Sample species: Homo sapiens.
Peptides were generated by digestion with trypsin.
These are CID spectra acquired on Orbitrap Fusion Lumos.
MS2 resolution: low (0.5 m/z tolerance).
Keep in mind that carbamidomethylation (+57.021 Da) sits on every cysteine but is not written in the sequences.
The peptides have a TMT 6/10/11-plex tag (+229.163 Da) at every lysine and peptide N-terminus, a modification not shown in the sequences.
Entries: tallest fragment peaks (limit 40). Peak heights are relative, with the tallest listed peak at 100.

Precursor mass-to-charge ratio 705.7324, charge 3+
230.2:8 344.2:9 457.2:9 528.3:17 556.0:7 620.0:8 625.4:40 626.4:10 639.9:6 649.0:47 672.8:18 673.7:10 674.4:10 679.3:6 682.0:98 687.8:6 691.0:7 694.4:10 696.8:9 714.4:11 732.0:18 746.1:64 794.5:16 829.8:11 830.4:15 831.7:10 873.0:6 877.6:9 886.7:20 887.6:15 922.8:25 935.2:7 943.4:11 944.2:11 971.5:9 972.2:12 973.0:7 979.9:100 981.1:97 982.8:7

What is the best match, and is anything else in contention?
NLAWYQQKPGQAPR
Match probability: 0.99
Other possibilities: -

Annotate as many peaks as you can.
- b1, 344.2
- b2, 457.2
- y5 or b3, 528.3
- y8++, 556.0
- y9++, 620.0
- y6, 625.4
- y6 M+1, 626.4
- b4, 714.4
- b8++, 746.1
- b9++ or y11++, 794.5
- y12++, 830.4
- b5 or y13-H2O++, 877.6
- y13++, 886.7
- b12++, 922.8
- b13++, 971.5
- y7, 982.8

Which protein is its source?
Immunoglobulin kappa variable 3D-15 (IGKV3D-15, A0A087WSY6), residues 52 to 65; it is shared, with other genes numbering 1.